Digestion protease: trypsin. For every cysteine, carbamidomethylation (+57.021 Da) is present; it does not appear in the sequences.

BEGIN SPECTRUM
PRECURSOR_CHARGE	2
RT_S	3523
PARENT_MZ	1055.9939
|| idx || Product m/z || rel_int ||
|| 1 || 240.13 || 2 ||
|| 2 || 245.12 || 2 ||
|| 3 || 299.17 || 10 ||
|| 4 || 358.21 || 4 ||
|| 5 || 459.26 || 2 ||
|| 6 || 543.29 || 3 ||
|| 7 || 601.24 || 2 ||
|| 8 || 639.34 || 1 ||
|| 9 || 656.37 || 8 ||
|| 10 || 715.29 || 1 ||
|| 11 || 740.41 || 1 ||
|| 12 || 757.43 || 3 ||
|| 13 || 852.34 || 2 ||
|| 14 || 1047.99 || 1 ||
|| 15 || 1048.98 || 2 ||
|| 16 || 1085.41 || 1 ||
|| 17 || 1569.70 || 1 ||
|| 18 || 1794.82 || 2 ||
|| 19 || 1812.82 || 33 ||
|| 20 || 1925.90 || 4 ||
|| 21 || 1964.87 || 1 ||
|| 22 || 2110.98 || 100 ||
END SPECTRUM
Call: NALPFITGTLCAHNCMYK (0.99)
Chemical formula: C92H143N25O26S3
Theoretical neutral mass: 2109.9798 Da
Explained intensity: 95%
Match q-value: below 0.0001
Annotated peaks: 601.24 -> y4; 715.29 -> y5; 852.34 -> y6; 1812.82 -> y15; 1925.90 -> y16; 299.17 -> b3; 543.29 -> b5; 656.37 -> b6; 757.43 -> b7; 1964.87 -> b17; 1794.82 -> y15-H2O; 639.34 -> b6-NH3; 740.41 -> b7-NH3; 2110.98 -> p; 358.21 -> LPF internal; 459.26 -> PFIT internal